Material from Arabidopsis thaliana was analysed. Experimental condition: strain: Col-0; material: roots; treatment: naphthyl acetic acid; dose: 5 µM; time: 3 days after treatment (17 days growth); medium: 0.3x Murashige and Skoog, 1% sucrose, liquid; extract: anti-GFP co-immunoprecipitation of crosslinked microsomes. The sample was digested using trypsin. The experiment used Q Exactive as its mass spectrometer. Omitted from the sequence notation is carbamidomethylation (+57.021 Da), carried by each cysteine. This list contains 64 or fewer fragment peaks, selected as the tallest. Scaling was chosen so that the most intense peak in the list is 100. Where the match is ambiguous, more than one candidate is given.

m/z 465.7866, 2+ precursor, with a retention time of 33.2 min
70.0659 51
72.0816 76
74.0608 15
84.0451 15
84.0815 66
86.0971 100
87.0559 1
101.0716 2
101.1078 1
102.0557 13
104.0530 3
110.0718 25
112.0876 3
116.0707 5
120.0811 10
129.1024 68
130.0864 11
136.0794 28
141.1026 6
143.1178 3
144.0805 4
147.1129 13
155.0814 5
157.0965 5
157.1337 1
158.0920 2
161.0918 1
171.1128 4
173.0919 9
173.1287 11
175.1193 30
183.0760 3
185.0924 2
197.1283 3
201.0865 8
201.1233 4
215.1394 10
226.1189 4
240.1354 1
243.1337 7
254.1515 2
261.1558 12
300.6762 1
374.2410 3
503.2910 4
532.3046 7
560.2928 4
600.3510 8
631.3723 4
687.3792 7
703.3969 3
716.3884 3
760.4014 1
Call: KVSLELGGK, high
Mods: none
Elemental formula: C41H75N11O13
Explained intensity: 56%
Precursor neutral mass: 929.559 Da
Residues whose order the peaks leave open: K1-V2, S3-L4
Peaks accounted for:
72.0816	imm V
84.0451	imm E-H2O
84.0815	imm K-NH3
86.0971	imm L/I
101.1078	a1
102.0557	imm E
129.1024	y1-H2O
130.0864	y1-NH3
147.1129	y1
261.1558	y3
374.2410	y4
503.2910	y5
703.3969	y7